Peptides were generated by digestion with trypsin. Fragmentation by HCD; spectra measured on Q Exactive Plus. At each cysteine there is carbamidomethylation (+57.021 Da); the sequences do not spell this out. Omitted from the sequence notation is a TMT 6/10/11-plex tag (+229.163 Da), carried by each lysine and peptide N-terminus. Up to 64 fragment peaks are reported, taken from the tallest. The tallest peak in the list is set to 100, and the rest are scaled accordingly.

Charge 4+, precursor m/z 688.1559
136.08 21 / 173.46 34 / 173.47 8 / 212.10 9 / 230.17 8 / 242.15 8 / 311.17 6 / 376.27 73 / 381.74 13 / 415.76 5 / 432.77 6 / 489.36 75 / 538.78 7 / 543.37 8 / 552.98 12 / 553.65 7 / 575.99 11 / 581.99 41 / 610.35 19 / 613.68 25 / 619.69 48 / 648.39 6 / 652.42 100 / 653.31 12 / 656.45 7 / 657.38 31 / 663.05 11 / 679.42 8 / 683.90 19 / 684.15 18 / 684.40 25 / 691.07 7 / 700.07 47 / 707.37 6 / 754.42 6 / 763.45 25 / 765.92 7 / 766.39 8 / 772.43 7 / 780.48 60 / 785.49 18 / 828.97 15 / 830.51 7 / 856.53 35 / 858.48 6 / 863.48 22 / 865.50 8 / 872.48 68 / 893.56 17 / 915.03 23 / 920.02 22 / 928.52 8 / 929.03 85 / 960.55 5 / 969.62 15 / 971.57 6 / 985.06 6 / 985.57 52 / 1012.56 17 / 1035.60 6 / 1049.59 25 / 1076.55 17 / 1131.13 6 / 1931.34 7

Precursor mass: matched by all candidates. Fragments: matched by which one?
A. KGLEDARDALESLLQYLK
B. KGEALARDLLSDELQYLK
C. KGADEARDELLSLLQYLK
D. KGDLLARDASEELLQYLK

It is C, KGADEARDELLSLLQYLK.

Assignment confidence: firm
Assignments:
136.08  immonium Y
230.17  tag ion
242.15  int LQ
376.27  y1
415.76  b4²⁺
489.36  y2
552.98  b11³⁺
581.99  b12³⁺
619.69  b13³⁺
652.42  y3
657.38  b14³⁺
683.90  parent-NH3⁴⁺
684.15  parent-NH3⁴⁺ 13C
684.40  parent-NH3⁴⁺ 13C2
700.07  b15³⁺
707.37  b9-NH3²⁺
754.42  b16³⁺
763.45  y4-NH3
772.43  b10²⁺
780.48  y4
828.97  b11²⁺
830.51  b4
863.48  b12-H2O²⁺
872.48  b12²⁺
893.56  y5
920.02  b13-H2O²⁺
929.03  b13²⁺
960.55  y14²⁺
985.57  b14²⁺
1049.59  b15²⁺
1131.13  b16²⁺